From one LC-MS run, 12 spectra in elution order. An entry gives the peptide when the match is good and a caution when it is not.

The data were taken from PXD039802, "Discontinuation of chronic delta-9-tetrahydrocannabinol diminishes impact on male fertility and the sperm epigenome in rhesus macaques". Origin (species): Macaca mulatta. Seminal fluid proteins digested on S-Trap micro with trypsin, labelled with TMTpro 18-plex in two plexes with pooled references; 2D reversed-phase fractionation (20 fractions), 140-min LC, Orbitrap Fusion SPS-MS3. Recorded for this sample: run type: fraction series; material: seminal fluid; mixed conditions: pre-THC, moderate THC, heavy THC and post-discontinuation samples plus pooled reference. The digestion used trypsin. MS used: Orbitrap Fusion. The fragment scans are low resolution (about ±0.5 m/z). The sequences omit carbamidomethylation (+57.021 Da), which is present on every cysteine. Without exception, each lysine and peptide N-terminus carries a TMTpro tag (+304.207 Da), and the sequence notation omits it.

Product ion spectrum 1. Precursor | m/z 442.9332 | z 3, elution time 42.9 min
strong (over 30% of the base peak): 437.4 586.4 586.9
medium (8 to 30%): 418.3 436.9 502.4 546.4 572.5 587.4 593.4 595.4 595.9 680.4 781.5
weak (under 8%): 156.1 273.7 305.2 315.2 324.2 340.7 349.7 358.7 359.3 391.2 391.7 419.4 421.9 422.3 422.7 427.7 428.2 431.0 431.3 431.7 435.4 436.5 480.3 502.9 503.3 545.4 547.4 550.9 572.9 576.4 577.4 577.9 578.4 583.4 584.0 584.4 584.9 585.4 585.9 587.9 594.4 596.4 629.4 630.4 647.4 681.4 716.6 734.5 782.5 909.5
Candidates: unassigned

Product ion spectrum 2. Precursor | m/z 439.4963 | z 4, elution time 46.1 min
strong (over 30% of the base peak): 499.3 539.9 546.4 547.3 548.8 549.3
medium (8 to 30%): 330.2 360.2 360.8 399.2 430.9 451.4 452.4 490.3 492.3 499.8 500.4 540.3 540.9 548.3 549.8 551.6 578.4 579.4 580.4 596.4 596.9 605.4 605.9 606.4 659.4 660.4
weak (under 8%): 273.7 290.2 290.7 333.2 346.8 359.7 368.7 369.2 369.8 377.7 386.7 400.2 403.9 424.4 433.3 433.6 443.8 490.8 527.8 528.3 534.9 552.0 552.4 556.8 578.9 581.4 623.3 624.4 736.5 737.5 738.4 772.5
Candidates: {"ASHTAPQVLFSHR": "90%"}
Theoretical neutral mass: 1753.9548 Da; Share of listed intensity explained: 48%; Bond coverage: 7 of 12
Marked peaks: [(399.2, "y3 +SHR"), (546.4, "y4 +F"), (659.4, "y5 +L"), (330.2, "y5(2+)"), (443.8, "y7(2+) +QV"), (492.3, "y8(2+) +P"), (578.4, "y10(2+) +TA"), (772.5, "b5"), (499.3, "b7(2+) +PQ"), (548.8, "b8(2+) +V"), (605.4, "b9(2+) +L"), (539.9, "b8-H2O(2+)"), (596.4, "b9-H2O(2+)"), (400.2, "y3 iso1"), (547.3, "y4 iso1"), (660.4, "y5 iso1")]

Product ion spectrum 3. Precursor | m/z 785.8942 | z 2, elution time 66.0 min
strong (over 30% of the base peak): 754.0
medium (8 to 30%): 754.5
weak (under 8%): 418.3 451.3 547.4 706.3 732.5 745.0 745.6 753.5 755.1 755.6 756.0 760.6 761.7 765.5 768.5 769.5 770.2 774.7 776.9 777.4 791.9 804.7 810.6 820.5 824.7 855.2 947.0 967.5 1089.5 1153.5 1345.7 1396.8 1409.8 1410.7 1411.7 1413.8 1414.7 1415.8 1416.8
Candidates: {"LCQNM(ox)GPGAFR": "90%"}
Theoretical neutral mass: 1569.7717 Da; Share of listed intensity explained: 1%; Bond coverage: 1 of 10
Marked peaks: [(1153.5, "y10")]

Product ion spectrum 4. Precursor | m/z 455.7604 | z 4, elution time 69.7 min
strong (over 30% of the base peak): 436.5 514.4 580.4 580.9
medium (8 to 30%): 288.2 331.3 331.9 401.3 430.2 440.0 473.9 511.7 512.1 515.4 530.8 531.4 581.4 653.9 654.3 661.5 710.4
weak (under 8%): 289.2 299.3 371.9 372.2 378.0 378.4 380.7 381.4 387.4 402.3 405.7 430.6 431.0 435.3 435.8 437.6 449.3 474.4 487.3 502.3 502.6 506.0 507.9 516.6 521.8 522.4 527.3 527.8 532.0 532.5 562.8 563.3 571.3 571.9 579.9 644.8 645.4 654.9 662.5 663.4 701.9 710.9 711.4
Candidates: {"RHPDYSVM(ox)LLLR": "99%"}
Theoretical neutral mass: 1819.0099 Da; Share of listed intensity explained: 56%; Bond coverage: 5 of 11
Marked peaks: [(288.2, "y2 +LR"), (401.3, "y3 +L"), (514.4, "y4 +L"), (661.5, "y5 +M(ox)"), (331.3, "y5(2+)"), (530.8, "b6(2+)"), (580.4, "b7(2+) +V"), (653.9, "b8(2+) +M(ox)"), (436.5, "b8(3+)"), (710.4, "b9(2+) +L"), (402.3, "y3 iso1"), (515.4, "y4 iso1"), (662.5, "y5 iso1")]

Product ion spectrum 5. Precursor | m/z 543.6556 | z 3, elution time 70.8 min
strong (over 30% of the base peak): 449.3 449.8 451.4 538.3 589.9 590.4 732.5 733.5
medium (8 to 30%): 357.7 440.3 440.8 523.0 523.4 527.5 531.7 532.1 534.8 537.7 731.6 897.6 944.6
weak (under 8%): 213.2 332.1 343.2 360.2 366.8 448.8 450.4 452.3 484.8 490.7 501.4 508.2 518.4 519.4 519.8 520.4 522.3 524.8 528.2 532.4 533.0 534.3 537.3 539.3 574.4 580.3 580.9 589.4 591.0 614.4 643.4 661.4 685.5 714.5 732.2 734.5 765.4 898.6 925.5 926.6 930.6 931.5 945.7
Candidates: {"VVASAPDFSK": "90%"}
Theoretical neutral mass: 1627.9431 Da; Share of listed intensity explained: 61%; Bond coverage: 6 of 9
Marked peaks: [(451.4, "y1 +K"), (538.3, "y2 +S"), (685.5, "y3 +F"), (897.6, "y5 +PD"), (449.3, "y5(2+)"), (484.8, "y6(2+) +A"), (574.4, "b3 +VVA"), (661.4, "b4 +S"), (732.5, "b5 +A"), (366.8, "b5(2+)"), (944.6, "b7 +PD"), (589.9, "b9(2+) +FS"), (440.3, "y5-H2O(2+)"), (714.5, "b5-H2O"), (357.7, "b5-H2O(2+)"), (926.6, "b7-H2O"), (452.3, "y1 iso1"), (539.3, "y2 iso1"), (733.5, "b5 iso1"), (898.6, "y5 iso1"), (945.7, "b7 iso1")]

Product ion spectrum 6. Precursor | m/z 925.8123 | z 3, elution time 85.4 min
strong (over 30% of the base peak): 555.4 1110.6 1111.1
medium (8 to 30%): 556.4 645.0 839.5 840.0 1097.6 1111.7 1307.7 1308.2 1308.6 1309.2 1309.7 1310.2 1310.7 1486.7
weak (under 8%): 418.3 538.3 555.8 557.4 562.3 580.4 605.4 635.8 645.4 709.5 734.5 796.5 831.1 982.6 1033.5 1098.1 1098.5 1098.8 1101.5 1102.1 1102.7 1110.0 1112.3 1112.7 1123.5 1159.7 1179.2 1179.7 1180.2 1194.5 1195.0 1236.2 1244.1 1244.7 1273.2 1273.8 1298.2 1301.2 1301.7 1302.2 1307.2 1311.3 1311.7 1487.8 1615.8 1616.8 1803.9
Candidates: not identified

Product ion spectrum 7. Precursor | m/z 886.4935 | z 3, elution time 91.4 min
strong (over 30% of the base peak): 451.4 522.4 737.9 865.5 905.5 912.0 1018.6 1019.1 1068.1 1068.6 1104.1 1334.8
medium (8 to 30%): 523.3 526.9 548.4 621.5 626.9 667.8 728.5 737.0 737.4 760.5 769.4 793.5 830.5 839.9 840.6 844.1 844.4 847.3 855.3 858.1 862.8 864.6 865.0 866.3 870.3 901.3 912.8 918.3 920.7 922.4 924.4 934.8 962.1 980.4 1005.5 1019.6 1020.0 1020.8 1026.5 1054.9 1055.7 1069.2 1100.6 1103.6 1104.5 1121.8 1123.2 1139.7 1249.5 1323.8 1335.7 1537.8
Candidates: no confident match

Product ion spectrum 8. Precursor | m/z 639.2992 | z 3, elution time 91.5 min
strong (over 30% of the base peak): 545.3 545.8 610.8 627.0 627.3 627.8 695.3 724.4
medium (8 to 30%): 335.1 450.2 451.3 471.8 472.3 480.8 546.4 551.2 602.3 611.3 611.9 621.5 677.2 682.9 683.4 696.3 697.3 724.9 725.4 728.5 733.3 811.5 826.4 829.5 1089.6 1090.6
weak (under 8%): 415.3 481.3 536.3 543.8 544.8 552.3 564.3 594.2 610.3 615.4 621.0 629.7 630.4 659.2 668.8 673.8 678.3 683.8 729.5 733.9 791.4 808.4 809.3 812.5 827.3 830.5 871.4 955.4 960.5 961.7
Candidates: not identified

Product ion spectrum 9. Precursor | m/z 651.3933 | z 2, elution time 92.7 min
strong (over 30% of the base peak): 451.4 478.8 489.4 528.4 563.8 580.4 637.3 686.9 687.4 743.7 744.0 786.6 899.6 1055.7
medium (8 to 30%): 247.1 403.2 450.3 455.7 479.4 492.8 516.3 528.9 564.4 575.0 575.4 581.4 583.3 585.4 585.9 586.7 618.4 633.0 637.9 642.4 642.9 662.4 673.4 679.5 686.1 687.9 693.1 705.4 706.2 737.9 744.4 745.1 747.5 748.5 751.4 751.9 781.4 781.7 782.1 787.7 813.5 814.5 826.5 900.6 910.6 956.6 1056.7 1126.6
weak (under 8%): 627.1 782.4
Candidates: not identified

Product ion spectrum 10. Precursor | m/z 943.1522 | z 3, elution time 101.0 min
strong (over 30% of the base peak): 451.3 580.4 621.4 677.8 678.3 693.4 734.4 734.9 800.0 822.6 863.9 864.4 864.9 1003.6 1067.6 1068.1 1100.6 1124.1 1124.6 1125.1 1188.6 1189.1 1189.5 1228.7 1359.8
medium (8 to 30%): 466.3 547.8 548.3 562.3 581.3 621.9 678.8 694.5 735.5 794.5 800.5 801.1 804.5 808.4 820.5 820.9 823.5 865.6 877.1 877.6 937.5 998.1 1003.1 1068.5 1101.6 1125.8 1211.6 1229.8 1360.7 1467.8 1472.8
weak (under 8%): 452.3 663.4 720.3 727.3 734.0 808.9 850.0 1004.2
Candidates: none found

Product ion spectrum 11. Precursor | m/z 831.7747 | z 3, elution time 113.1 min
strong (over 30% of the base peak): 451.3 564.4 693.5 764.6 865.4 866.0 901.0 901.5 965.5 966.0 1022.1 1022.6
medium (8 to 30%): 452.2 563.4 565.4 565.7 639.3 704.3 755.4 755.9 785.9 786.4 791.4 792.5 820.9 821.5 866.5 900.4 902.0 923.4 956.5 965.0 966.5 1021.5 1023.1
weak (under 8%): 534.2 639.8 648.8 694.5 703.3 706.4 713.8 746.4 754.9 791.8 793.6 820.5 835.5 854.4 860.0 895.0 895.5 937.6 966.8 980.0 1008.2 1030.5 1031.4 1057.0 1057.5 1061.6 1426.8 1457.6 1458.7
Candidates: {"NATNVEQSFMTMAAEIK": "90%", "NATNVEQAFM(ox)TMAAEIK": "10%"}
The fragments do not clearly separate these candidates.
Theoretical neutral mass: 2492.2900 Da; Share of listed intensity explained: 59%; Bond coverage: 8 of 16
Marked peaks (best match): [(451.3, "y1 +K"), (564.4, "y2 +I"), (693.5, "y3 +E"), (835.5, "y5 +AA"), (534.2, "y7(2+) +TM"), (895.0, "y13(2+)"), (1061.6, "b7"), (1426.8, "b10 +SFM"), (713.8, "b10(2+)"), (865.4, "b13(2+) +TMA"), (901.0, "b14(2+) +A"), (965.5, "b15(2+) +E"), (1022.1, "b16(2+) +I"), (746.4, "y4-H2O"), (565.7, "b8-H2O(2+)"), (639.3, "b9-H2O(2+)"), (755.4, "b11-H2O(2+)"), (820.9, "b12-H2O(2+)"), (956.5, "b15-H2O(2+)"), (563.4, "a3"), (764.6, "y4 or b11(2+)"), (452.2, "y1 iso1"), (565.4, "y2 iso1"), (694.5, "y3 iso1")]

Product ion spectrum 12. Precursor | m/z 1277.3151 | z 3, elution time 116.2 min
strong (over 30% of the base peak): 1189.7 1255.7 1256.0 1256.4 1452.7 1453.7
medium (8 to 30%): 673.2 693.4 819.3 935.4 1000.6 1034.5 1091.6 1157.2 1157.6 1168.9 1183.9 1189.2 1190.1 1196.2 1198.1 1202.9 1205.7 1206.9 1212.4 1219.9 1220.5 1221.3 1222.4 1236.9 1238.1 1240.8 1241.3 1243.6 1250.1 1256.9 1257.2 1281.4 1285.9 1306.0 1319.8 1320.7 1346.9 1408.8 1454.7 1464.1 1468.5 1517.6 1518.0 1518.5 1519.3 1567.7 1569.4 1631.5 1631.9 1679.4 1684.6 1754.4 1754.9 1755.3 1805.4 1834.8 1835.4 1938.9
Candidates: unassigned